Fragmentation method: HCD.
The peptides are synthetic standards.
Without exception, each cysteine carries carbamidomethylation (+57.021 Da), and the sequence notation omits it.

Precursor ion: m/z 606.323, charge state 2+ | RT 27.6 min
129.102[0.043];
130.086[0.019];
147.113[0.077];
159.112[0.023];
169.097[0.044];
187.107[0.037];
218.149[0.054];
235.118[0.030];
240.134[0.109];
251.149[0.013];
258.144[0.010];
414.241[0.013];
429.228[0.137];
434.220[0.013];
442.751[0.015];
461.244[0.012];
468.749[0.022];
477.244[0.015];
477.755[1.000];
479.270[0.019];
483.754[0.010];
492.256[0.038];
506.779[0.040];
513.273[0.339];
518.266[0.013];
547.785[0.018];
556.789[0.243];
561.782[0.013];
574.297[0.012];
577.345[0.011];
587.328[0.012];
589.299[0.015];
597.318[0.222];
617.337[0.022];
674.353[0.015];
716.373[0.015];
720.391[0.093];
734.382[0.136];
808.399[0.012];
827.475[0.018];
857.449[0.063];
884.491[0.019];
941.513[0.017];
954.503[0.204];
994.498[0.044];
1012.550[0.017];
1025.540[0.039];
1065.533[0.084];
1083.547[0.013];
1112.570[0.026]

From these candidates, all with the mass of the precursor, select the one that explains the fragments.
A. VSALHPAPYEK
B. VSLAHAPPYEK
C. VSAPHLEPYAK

C, sequence VSAPHLEPYAK.

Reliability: confident
Interpreted peaks: y1 (147.113) | y2 (218.149) | y6 (720.391) | y7 (857.449) | y7++ (429.228) | y8 (954.503) | y8++ (477.755) | y9 (1025.540) | y9++ (513.273) | y10 (1112.570) | y10++ (556.789) | b2 (187.107) | b3 (258.144) | b5 (492.256) | b7 (734.382) | b9 (994.498) | b10 (1065.533) | y1-H2O (129.102) | y1-NH3 (130.086) | y5-H2O (589.299) | y8-H2O++ (468.749) | y10-H2O++ (547.785) | b2-H2O (169.097) | b3-H2O (240.134) | b6-H2O (587.328) | b7-H2O (716.373) | a2 (159.112) | prec-H2O++ (597.318) | PH internal (235.118) | HL internal (251.149) | PHLE internal (477.244) | PHLEP internal (574.297)